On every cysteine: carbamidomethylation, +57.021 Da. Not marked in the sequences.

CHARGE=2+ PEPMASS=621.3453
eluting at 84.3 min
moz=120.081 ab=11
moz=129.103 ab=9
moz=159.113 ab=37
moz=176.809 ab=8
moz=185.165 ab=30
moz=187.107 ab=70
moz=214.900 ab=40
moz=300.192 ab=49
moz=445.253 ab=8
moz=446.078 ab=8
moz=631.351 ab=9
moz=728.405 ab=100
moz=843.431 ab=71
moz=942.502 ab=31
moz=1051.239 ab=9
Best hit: SVLVDPSVNVGR [99%]
Modifications: none | Elemental formula: C53H92N16O18 | Theoretical neutral mass: 1240.6776 Da | Precursor error: -1.2 ppm | Bond coverage: 6 of 11 | Neutral mass: 1240.676 Da | Stretches of unproven order: S1-V2, S7-V8, N9-R12
Fragment matches:
- 159.113: a2
- 187.107: b2
- 300.192: b3
- 445.253: y4
- 631.351: y6
- 728.405: y7
- 843.431: y8
- 942.502: y9

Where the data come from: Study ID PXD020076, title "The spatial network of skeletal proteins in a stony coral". Biological source: Stylophora pistillata. Conditions of this sample: material: skeleton (cleaned skeletal powder); treatment: BS3 cross-linking; extract: EDTA-soluble skeletal organic matrix. The peptides result from digestion with trypsin. These spectra were measured on Q Exactive HF.